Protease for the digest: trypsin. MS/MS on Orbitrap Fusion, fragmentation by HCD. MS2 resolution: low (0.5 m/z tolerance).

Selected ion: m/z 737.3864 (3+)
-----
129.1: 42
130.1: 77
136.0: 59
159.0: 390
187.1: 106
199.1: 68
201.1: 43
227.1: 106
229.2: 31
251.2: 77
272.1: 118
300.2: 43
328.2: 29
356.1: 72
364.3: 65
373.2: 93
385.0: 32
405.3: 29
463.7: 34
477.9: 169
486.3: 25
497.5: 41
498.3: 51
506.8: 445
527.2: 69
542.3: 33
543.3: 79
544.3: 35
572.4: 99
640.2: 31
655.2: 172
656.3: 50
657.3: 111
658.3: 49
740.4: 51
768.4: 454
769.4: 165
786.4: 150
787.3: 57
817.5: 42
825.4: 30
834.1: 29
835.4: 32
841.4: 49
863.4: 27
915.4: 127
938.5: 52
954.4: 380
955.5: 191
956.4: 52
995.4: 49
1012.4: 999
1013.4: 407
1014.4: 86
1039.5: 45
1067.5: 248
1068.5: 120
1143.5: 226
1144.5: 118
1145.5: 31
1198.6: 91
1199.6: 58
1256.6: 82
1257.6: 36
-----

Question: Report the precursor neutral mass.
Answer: The expression (m/z − 1.00728) × 3 evaluates to 2209.137 Da.

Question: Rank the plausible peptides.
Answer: LHLYQIWIMPEENGITPR
Conf.: firm
Could also be: -

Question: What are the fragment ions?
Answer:
mz,ion
272.1,y2
373.2,y3
187.1,y3++
486.3,y4
543.3,y5
657.3,y6
786.4,y7
915.4,y8
1012.4,y9
506.8,y9++
1143.5,y10
572.4,y10++
1256.6,y11
251.2,b2
364.3,b3
527.2,b4
655.2,b5
328.2,b5++
768.4,b6
954.4,b7
477.9,b7++
1067.5,b8
1198.6,b9
825.4,b13-H2O++
740.4,a6
1039.5,a8
136.0,immonium Y
159.0,immonium W
544.3,y5 isotope
656.3,b5 isotope
658.3,y6 isotope
769.4,b6 isotope
787.3,y7 isotope
955.5,b7 isotope
1013.4,y9 isotope
1068.5,b8 isotope
1144.5,y10 isotope
1199.6,b9 isotope
1257.6,y11 isotope

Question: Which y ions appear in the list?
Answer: y2, y3, y4, y5, y6, y7, y8, y9, y10 and y11.